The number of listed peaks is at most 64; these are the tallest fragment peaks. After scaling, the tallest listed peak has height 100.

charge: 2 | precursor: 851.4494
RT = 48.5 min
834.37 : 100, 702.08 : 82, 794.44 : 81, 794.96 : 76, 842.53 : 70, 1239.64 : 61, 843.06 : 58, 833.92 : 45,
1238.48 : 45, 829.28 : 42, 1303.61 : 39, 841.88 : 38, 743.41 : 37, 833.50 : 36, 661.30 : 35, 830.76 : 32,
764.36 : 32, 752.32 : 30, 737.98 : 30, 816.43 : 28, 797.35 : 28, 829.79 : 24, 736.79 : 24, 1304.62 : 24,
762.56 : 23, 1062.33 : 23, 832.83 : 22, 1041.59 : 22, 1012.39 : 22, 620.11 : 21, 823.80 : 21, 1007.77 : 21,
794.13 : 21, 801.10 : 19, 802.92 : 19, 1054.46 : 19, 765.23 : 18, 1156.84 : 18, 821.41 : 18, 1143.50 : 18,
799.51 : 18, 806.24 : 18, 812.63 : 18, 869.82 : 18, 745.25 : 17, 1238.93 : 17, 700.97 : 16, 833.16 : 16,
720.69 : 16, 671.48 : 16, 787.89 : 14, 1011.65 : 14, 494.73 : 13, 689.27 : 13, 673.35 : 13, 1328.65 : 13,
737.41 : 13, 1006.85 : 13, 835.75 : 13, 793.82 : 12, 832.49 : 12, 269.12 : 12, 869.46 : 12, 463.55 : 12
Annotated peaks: b6 (661.30), y11++ (702.08), y12++ (752.32), y6 (799.51), y13++ (801.10), precursor-H2O++ (842.53), y8 (1041.59), y9 (1156.84), y10 (1303.61), y10 M+1 (1304.62), b11 (1328.65)
Best candidate: TPTVFDNKYYVNLK
Confidence: secure
Runners-up: none
Chemical formula: C80H120N18O23
Share of listed intensity explained: 21%
Bond coverage: 8 of 13
Residues whose order the peaks leave open: N7-K8, Y9-V11, N12-K14

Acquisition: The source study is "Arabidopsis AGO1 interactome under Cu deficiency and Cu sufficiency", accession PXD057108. The sample was obtained from Arabidopsis thaliana. Seedlings grown 12 days on Cu-sufficient or Cu-deficient plates; TST-AGO1 complexes purified on Strep-Tactin XT; short SDS-PAGE, in-gel trypsin digestion, C18 desalting; nanoLC C18 60 min gradient, Orbitrap Fusion positive DDA Top50 with CID ion-trap MS/MS. The sample: strain: Col-0; material: seedlings; time: 12 days growth; extract: Strep-Tactin affinity purification of TST-AGO1 complexes. The proteins were cleaved with trypsin. Mass spectrometer Orbitrap Fusion, fragmentation CID. Expect fragment mass errors of up to 0.5 m/z.